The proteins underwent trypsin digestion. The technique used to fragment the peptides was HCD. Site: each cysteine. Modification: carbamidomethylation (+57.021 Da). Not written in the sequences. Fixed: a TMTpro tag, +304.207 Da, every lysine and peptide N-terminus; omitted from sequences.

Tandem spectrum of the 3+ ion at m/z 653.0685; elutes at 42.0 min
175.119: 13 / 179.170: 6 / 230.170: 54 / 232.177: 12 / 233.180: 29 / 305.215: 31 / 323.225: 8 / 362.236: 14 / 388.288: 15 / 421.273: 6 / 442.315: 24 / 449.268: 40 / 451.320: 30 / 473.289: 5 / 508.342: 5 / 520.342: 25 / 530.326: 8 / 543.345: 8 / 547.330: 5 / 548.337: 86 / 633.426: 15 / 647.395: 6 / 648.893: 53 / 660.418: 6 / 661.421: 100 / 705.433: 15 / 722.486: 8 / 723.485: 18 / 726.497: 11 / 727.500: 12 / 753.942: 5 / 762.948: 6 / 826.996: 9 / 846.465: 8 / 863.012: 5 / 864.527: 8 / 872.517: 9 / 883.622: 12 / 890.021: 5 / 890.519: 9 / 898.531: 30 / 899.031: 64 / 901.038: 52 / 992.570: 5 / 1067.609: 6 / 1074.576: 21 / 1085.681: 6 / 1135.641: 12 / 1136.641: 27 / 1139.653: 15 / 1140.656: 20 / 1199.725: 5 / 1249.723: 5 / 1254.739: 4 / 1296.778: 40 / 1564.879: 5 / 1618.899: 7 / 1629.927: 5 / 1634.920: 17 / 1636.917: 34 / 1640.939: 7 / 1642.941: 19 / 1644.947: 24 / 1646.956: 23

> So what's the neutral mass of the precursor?
1956.184 Da, calculated as (m/z − 1.00728) × 3.

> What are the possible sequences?
GSVLPNSDKK
Chance of being right: 99%

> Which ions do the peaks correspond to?
661.421 (b4), 548.337 (b3), 648.893 (y6²⁺), 1296.778 (y6), 449.268 (b2), 305.215 (tag ion), 451.320 (y1), 520.342 (a3), 442.315 (y2²⁺), 1074.576 (b8), 633.426 (a4), 705.433 (y7²⁺), 362.236 (b1), 883.622 (y2), 872.517 (b6), 543.345 (y4²⁺), 530.326 (b3-H2O), 846.465 (internal PNSDK), 1085.681 (y4), 647.395 (parent-NH3³⁺), 421.273 (a2), 753.942 (b9²⁺), 1199.725 (y5)

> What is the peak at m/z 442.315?
The ion y2²⁺ accounts for m/z 442.315: the last 2 residues (KK), charge 2+.